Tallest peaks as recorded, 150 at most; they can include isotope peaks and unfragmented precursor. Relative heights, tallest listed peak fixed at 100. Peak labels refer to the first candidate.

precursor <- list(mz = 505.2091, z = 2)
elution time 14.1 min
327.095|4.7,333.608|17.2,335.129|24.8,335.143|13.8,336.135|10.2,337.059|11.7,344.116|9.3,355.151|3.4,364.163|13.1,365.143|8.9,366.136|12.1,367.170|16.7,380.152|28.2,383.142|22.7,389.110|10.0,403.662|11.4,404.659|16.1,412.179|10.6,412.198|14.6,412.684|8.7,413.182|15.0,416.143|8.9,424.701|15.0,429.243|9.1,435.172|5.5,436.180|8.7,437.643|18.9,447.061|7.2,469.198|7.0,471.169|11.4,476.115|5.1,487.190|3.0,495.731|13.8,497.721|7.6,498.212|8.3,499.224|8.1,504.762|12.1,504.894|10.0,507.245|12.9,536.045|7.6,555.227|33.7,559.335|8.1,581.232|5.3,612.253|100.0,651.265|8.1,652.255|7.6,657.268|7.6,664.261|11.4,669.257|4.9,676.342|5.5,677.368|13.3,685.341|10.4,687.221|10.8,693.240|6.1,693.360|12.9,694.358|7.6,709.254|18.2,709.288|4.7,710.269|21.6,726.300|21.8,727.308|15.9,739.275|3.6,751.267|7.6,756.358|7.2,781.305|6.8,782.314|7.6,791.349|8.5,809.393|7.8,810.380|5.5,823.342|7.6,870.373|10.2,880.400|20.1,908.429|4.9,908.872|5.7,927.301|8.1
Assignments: {"367.170": "y3", "498.212": "y4", "555.227": "y5", "612.253": "y6", "726.300": "y7", "823.342": "y8", "412.179": "y8^2", "403.662": "y8-NH3^2", "380.152": "b4-H2O", "412.684": "y8^2+i", "727.308": "y7+i"}
First choice: EGPNGGMHPN
Certainty: almost certain, 99%
Also possible: none close
Chemical formula: C40H60N14O15S; Intensity explained: 29%; Bonds covered: 6 of 9; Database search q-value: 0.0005; Source protein: Peptidyl-prolyl cis-trans isomerase (CCNA_03751, A0A0H3CFU0); Observed mass: 1008.404 Da; Peptide ends: one end was not made by the enzyme

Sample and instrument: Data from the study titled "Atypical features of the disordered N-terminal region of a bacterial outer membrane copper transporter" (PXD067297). organism=Caulobacter vibrioides NA1000. Sample details: strain: NA1000; medium: PYE. Proteins were digested with trypsin. Note that the instrument was timsTOF Pro.